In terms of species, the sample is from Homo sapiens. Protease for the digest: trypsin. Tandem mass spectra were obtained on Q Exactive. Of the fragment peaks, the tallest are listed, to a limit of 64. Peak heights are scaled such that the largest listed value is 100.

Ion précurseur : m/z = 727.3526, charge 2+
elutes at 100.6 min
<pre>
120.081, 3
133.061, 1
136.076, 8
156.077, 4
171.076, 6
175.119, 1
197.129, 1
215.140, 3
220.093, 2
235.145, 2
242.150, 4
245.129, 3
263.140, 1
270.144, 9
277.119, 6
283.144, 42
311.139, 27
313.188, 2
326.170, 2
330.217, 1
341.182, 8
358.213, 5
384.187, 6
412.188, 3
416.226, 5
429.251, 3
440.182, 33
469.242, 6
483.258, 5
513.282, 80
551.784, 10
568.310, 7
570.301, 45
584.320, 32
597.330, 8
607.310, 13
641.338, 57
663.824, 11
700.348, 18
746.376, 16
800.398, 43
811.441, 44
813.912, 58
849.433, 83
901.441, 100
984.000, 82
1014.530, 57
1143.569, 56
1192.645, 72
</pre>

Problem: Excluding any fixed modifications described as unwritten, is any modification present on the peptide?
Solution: Nope.

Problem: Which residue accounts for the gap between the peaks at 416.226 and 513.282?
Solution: The separation is 97.056, consistent with proline (P) at residue mass 97.053.

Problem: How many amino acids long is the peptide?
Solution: Residues: 12.

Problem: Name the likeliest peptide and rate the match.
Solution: YFEITSEAPFLH (prob. 0.99)

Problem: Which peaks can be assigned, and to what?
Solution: 901.441 = y8; 513.282 = y4; 1014.530 = y9; 1143.569 = y10; 800.398 = y7; 283.144 = a2; 440.182 = b3; 584.320 = y5; 311.139 = b2; 136.076 = imm Y; 277.119 = internal FE; 358.213 = internal PFL; 416.226 = y3; 156.077 = y1; 120.081 = imm F; 412.188 = a3; 215.140 = internal IT; 245.129 = internal PF; 429.251 = internal APFL; 197.129 = internal IT-H2O

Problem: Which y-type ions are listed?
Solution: y1, y3, y4, y5, y7, y8, y9 and y10.

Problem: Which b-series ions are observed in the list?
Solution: b2 and b3.